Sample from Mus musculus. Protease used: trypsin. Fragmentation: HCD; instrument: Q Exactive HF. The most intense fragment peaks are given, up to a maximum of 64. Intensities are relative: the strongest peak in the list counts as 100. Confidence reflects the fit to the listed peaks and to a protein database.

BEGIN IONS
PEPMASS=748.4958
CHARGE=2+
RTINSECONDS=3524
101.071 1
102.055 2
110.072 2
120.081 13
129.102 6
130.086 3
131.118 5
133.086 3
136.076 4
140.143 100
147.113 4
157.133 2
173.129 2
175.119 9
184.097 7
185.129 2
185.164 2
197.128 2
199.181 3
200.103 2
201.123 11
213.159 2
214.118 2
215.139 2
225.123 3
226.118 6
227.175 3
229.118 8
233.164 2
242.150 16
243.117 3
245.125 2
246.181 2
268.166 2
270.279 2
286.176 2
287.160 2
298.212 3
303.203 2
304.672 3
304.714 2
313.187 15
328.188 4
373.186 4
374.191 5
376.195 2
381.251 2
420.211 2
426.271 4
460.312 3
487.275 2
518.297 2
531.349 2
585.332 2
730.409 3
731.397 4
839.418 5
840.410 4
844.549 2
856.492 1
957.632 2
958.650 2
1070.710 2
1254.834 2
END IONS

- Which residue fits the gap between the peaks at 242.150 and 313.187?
  Gap 71.037: alanine (A), residue mass 71.037.

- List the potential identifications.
  - IQALLLTVLATLVK, probability 99%

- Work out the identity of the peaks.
  101.071 → Q immonium
129.102 → y1-H2O+
130.086 → y1-NH3+
147.113 → y1+
225.123 → b2-NH3+
242.150 → b2+
246.181 → y2+
313.187 → b3+
426.271 → b4+
460.312 → y4+
531.349 → y5+
844.549 → y8+
957.632 → y9+
1070.710 → y10+
1254.834 → y12+

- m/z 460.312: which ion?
  The peak at m/z 460.312 is assigned to y4+, which represents the last 4 residues (TLVK), charge 1+.

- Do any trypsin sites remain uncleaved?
  None.